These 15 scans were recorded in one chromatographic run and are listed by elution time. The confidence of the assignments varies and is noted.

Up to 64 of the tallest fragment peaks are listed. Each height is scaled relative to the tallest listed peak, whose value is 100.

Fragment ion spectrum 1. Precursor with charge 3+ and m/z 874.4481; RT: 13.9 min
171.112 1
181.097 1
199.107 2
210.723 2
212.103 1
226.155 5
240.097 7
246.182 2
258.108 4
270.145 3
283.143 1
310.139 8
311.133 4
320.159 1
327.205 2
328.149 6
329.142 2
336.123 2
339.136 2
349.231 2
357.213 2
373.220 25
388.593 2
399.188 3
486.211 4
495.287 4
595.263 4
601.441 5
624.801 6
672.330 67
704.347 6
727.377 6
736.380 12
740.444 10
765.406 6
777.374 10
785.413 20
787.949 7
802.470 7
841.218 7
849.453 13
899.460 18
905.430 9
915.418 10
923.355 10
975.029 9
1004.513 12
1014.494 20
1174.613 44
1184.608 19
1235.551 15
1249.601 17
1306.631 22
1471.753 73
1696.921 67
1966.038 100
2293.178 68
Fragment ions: y19 at 1966.038, y14 at 1471.753, y22 at 2293.178, y16 at 1696.921, y11 at 1174.613, y6^2+ at 373.220, y17^2+ at 899.460, y14^2+ at 736.380, y19-NH3^2+ at 975.029, int(PTE-H2O) at 310.139, b2-H2O at 240.097, y7 at 802.470, y14-H2O^2+ at 727.377, int(PTE) at 328.149, int(PK) at 226.155, b3-H2O at 311.133, b2 at 258.108, int(PATPK) at 495.287, int(APT) at 270.145, int(APTE) at 399.188, y2 at 246.182, b3 at 329.142, y3-H2O at 357.213, int(PT) at 199.107, int(PT-CO) at 171.112, int(PT-H2O) at 181.097
Potential peptides:
#1 EQAPTEPATPKPEAPSTSGEKIEVK (prob. 90%)
Formula: C113H185N29O42
Precursor error: -0.3 ppm
Protein: Uncharacterized protein (CHLRE_12g501550v5, A0A2K3D376)
Measured neutral mass: 2620.322 Da
Cleavage: one end was not made by the enzyme
Order not shown by the fragments: E1-Q2, P4-E6, P7-A8, P10-K11, P12-A14, P15-S18, E20-E23, V24-K25

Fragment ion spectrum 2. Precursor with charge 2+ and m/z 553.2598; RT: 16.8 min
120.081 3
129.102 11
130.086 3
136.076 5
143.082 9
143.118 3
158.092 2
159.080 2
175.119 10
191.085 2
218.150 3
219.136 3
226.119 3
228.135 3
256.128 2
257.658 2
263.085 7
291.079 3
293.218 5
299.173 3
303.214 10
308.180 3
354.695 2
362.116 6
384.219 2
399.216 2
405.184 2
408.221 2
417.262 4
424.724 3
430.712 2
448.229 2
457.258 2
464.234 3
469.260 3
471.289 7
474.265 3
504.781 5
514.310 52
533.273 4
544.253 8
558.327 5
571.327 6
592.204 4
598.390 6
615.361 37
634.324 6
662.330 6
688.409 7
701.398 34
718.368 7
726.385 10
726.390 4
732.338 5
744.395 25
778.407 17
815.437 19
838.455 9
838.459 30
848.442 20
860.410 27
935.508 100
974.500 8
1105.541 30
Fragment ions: y4 at 514.310, y5 at 615.361, y6 at 744.395, y7 at 815.437, y2 at 303.214, y1 at 175.119, p-H2O^2+ at 544.253, a2 at 263.085, b3 at 362.116, y3 at 417.262, b5 at 592.204, y6-H2O at 726.390, b2 at 291.079, y5-H2O^2+ at 299.173, imm F at 120.081, y5^2+ at 308.180, y7-H2O^2+ at 399.216, y7^2+ at 408.221, y4^2+ at 257.658, y1-NH3 at 158.092
Potential peptides:
#1 C[Pyro-carbamidomethyl]FAETPNKR (prob. 75%)
Measured neutral mass: 1104.505 Da

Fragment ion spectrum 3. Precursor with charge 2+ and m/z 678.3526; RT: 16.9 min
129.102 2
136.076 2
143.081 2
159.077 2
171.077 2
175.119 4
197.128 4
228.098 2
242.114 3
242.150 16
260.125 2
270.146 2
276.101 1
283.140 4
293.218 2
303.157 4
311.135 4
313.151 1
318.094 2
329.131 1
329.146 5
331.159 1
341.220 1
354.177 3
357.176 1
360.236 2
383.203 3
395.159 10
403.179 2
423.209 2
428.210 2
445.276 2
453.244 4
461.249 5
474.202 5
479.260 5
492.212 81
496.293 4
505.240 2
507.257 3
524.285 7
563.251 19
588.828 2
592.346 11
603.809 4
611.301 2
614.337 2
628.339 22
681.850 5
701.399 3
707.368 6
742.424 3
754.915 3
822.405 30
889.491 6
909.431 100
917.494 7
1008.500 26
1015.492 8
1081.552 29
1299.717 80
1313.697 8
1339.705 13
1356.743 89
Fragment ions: none made
Potential peptides: none found
Measured neutral mass: 1354.691 Da

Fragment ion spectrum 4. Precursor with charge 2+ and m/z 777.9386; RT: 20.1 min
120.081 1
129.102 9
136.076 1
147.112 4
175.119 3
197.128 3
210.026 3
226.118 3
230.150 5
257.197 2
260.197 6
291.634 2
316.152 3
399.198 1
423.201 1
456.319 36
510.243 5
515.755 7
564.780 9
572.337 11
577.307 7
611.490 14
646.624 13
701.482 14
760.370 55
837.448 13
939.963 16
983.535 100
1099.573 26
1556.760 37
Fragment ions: y9 at 983.535, y4 at 456.319, b10 at 1099.573, b5 at 572.337, y1-H2O at 129.102, y2 at 260.197, int(TK) at 230.150, y1 at 147.112, int(PV) at 197.128, b3 at 316.152, int(KK) at 257.197
Potential peptides:
#1 [Formyl]-SVTKKPDLSDPVLK (prob. 35%)
Measured neutral mass: 1553.863 Da

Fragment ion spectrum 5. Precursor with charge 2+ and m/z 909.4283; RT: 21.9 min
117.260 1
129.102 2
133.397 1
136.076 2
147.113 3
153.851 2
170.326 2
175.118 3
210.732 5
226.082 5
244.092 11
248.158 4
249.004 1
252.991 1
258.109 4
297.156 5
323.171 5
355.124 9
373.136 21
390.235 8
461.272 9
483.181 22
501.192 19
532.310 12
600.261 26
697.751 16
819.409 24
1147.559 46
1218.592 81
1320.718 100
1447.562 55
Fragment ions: y13 at 1218.592, y12 at 1147.559, b5 at 600.261, y9 at 819.409, b4-H2O at 483.181, b3 at 373.136, b4 at 501.192, y6 at 532.310, b2 at 244.092, y5 at 461.272, b3-H2O at 355.124, y4 at 390.235, b2-H2O at 226.082, int(QE) at 258.109, y2 at 248.158, y1 at 147.113, y1-H2O at 129.102
Potential peptides:
#1 [Formyl]-SQEQVAAEQSEAAAAATK (prob. 85%)
Formula: C73H120N22O32
Precursor error: -1.0 ppm
Protein: PB1 domain-containing protein (CHLRE_10g430501v5, A0A2K3D9U2)
Measured neutral mass: 1816.842 Da
Order not shown by the fragments: S1-Q2, A7-Q9, S10-A12

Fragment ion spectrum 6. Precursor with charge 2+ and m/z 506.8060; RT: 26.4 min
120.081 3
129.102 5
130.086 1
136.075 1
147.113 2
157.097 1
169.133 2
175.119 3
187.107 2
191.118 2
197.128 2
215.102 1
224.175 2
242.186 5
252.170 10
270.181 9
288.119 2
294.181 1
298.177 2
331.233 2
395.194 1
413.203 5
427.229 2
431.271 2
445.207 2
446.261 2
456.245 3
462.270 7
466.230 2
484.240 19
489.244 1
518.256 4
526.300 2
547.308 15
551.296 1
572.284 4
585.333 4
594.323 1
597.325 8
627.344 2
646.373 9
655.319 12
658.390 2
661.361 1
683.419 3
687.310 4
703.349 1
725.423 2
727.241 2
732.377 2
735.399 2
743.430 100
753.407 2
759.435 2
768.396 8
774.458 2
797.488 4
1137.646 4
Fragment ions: y7 at 743.430, int(PVTDA) at 484.240, y5 at 547.308, b2-H2O at 252.170, b2 at 270.181, y6 at 646.373, int(PVTDAI) at 597.325, a1 at 129.102, int(PVTD) at 413.203, a2 at 242.186, y3 at 331.233, int(TDA) at 288.119, y4 at 446.261, y1 at 147.113, b7 at 753.407, int(PV) at 197.128, int(PVT) at 298.177, y7-H2O at 725.423, b7-H2O at 735.399, int(PV-CO) at 169.133, b1 at 157.097, y1-NH3 at 130.086
Potential peptides:
#1 [Formyl]-KLPVTDAIK (prob. 80%)
#2 K[Formyl]LPVTDAIK (prob. 10%)
Same sequence; the site is what is uncertain.
Protein: Sigma 54 modulation/S30EA ribosomal protein C-terminal domain-containing protein (CHLRE_05g237450v5, A0A2K3DSW0)
Measured neutral mass: 1011.597 Da

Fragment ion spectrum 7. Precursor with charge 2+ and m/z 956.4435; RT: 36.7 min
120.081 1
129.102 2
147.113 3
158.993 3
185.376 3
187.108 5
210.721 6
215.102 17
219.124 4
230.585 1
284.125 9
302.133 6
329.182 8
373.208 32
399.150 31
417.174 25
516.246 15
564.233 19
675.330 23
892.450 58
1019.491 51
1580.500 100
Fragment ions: y9 at 1019.491, y3 at 373.208, b4-H2O at 399.150, y6 at 675.330, b5 at 564.233, b2 at 215.102, b3-H2O at 284.125, b3 at 302.133, a2 at 187.108, y1 at 147.113, y1-H2O at 129.102, imm F at 120.081
Potential peptides:
#1 [Formyl]-SVSDFSELTDKNSTPEK (prob. 40%)
Measured neutral mass: 1910.872 Da

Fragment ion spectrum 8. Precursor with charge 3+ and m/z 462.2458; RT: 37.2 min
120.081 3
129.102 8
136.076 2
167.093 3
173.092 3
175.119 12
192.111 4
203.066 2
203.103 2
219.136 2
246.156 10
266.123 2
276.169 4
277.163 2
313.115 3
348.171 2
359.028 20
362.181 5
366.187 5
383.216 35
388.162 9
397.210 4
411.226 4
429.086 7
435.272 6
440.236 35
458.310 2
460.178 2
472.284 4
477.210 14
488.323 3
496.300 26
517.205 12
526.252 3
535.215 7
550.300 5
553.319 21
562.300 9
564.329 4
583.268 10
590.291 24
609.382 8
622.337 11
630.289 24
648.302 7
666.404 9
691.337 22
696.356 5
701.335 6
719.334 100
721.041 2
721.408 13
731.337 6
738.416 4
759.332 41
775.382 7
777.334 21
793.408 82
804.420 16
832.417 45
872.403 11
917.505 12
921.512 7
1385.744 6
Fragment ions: y7 at 793.408, y5 at 583.268, y1-H2O at 129.102, y8 at 921.512, y6 at 696.356, y7^2+ at 397.210, y3 at 411.226, y4 at 526.252, imm F at 120.081, b2 at 203.066, imm Y at 136.076
Potential peptides:
#1 SDIFKPLGDYTK picked at isotope +1 (prob. 99%)
Formula: C64H98N14O20
Protein: CBS domain-containing protein (CHLRE_02g095077v5, A0A2K3E1J3)
Measured neutral mass: 1383.716 Da (M+1 peak)
Order not shown by the fragments: S1-D2, I3-F4, Y10-K12

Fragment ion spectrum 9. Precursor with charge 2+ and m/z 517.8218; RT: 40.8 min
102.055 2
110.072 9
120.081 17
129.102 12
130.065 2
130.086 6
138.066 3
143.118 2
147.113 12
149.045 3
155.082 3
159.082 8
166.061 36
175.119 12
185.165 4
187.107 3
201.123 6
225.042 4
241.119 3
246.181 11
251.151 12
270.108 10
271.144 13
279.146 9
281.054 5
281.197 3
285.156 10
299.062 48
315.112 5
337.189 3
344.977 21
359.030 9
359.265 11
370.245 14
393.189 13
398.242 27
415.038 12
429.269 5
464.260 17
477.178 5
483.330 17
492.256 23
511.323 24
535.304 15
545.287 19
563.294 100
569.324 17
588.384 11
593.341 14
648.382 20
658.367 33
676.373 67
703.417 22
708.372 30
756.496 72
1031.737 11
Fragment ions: b6 at 563.294, y8 at 756.496, b7 at 676.373, b1 at 166.061, b7-H2O at 658.367, b5 at 492.256, a7 at 648.382, b6-H2O at 545.287, a5 at 464.260, b4 at 393.189, y1 at 147.113, a2 at 251.151, y1-H2O at 129.102, y2 at 246.181, y3 at 359.265, int(GGVA) at 285.156, b2 at 279.146, imm H at 110.072, y1-NH3 at 130.086, a1 at 138.066
Potential peptides:
#1 [Formyl]-HLGGVAIIVK (prob. 90%)
Formula: C48H83N13O12
Precursor error: +0.6 ppm
Protein: Aconitate hydratase, mitochondrial (CHLRE_01g042750v5, A0A2K3E7I5)
Measured neutral mass: 1033.629 Da
Order not shown by the fragments: none

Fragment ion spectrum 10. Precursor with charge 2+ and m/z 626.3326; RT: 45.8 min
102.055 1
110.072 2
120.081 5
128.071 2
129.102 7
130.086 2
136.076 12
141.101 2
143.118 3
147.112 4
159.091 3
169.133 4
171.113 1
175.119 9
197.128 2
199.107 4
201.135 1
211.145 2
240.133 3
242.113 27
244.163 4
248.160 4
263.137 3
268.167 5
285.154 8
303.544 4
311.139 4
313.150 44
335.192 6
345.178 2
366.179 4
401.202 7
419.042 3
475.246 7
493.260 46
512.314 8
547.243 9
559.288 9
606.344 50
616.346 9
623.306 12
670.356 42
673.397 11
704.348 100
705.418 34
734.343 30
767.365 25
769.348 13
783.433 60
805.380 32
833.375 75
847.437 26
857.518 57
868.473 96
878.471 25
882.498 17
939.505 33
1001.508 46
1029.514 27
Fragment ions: y8 at 868.473, y6 at 606.344, y5 at 493.260, b3 at 313.150, y7 at 705.418, y9 at 939.505, b2 at 242.113, imm Y at 136.076, b5 at 547.243, a3 at 285.154, y5-H2O at 475.246, y1-H2O at 129.102, y3 at 335.192, y2 at 248.160, b4-H2O at 366.179, y1 at 147.112, y1-NH3 at 130.086, b1 at 128.071
Potential peptides:
#1 [Formyl]-VNAAYVIGTSTK (prob. 90%)
Formula: C55H90N14O19
Precursor error: -0.0 ppm
Protein: Uncharacterized protein (CHLRE_01g011000v5, A8HP90)
Measured neutral mass: 1250.651 Da
Order not shown by the fragments: G8-T9

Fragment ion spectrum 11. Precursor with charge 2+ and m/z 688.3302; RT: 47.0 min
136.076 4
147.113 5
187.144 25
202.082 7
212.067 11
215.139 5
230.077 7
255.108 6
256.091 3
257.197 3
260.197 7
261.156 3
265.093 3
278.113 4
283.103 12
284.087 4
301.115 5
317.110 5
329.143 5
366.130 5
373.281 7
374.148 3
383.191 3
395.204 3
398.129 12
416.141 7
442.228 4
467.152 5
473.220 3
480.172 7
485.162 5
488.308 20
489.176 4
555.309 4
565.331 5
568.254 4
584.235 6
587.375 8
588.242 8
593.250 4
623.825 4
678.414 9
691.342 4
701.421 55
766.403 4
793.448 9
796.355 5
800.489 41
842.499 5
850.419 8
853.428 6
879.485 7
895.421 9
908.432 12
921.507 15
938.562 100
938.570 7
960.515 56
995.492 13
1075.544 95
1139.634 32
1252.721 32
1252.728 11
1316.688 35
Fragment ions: y9 at 1075.544, y8 at 960.515, y6 at 701.421, y7 at 800.489, y4 at 488.308, b4-H2O at 398.129, b3-H2O at 283.103, b2-H2O at 212.067, y5 at 587.375, y3 at 373.281, a2 at 202.082, b2 at 230.077, b4 at 416.141, y2 at 260.197, b3 at 301.115, int(NVD) at 329.143, y1 at 147.113, int(NVDL) at 442.228, int(DC[Carbamidomethyl]VN) at 489.176, b3-NH3 at 284.087, int(C[Carbamidomethyl]VN) at 374.148, int(C[Carbamidomethyl]VNV) at 473.220
Potential peptides:
#1 [Formyl]-NSADC[Carbamidomethyl]VNVDLLK (prob. 85%)
Formula: C56H94N16O22S
Precursor error: +0.7 ppm
Protein: Flagellar associated protein (CHLRE_02g081050v5, A0A2K3E0J7)
Measured neutral mass: 1374.646 Da
Order not shown by the fragments: N1-S2

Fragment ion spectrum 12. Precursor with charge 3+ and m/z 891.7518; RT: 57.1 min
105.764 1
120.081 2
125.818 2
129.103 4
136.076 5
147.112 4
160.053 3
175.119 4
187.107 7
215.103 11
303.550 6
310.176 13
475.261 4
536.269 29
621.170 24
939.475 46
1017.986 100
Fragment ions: y19^2+ at 1017.986, y4 at 536.269, y2 at 310.176, b2 at 215.103, a2 at 187.107, imm Y at 136.076, y1 at 147.112, y1-H2O at 129.103, imm F at 120.081
Potential peptides:
#1 DVEFFSGPAGVREEDASTLEPEYK picked at isotope +1 (prob. 60%)
Measured neutral mass: 2672.234 Da (M+1 peak)

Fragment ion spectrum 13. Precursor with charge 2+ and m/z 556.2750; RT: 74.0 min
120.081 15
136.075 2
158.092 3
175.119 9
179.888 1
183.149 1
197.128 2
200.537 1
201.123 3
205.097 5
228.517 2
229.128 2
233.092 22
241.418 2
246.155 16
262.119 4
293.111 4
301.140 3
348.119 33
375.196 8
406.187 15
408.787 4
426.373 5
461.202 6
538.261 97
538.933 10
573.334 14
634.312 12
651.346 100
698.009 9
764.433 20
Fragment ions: y5 at 651.346, y4 at 538.261, b3 at 348.119, b2 at 233.092, y6 at 764.433, y2 at 246.155, imm F at 120.081, y1 at 175.119, y3 at 375.196, b4 at 461.202, a2 at 205.097, int(YE) at 293.111, y1-NH3 at 158.092, y2-NH3 at 229.128, imm Y at 136.075
Potential peptides:
#1 [Formyl]-GFDLIYEAR (prob. 90%)
Formula: C51H74N12O16
Precursor error: +0.8 ppm
Protein: Oxygen-evolving enhancer protein 3, chloroplastic (PSBQ, P12852)
Measured neutral mass: 1110.535 Da
Order not shown by the fragments: G1-F2

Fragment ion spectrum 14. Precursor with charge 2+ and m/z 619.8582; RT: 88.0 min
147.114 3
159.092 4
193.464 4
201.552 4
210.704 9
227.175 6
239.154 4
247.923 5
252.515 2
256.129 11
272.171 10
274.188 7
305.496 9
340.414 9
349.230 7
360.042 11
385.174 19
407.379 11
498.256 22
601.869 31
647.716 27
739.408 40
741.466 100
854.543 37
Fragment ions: y7 at 741.466, y8 at 854.543, b4 at 498.256, b3 at 385.174, b2 at 256.129, y2 at 272.171
Potential peptides:
#1 [Formyl]-NLELALVSVPR (prob. 40%)
Measured neutral mass: 1237.702 Da

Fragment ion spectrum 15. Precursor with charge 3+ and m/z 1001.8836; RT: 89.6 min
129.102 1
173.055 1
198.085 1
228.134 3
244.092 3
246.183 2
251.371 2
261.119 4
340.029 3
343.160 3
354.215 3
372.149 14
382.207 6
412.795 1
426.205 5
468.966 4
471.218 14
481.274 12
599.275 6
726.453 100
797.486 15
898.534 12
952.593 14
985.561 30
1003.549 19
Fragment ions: y8 at 726.453, y11 at 985.561, y9 at 797.486, b5 at 471.218, b4 at 372.149, int(PGGGLV) at 481.274, y10 at 898.534, b6 at 599.275, int(PGGGL) at 382.207, b3 at 244.092, int(QVD) at 343.160, int(QV) at 228.134, y2 at 246.183, y1-H2O at 129.102, b2 at 173.055
Potential peptides:
#1 DGAQVQVDIDKPLGLVLEQSTAPGGGLVVK (prob. 90%)
Formula: C132H223N35O44
Precursor error: +0.1 ppm
Protein: Uncharacterized protein (CHLRE_12g510400v5, A8IKN8)
Measured neutral mass: 3002.629 Da
Cleavage: one end was not made by the enzyme
Order not shown by the fragments: D1-G2, V7-Q19, P23-V28, V29-K30

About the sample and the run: This sample is of Chlamydomonas reinhardtii origin. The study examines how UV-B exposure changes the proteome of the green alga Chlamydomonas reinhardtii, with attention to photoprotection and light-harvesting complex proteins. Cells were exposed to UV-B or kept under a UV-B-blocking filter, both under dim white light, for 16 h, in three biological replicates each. Recorded for this sample: material: cells, membrane-enriched pellet; treatment: UV-B; time: 16 h; medium: High Salt Medium. Proteins were cut into peptides with trypsin. Instrument of acquisition: Q Exactive HF.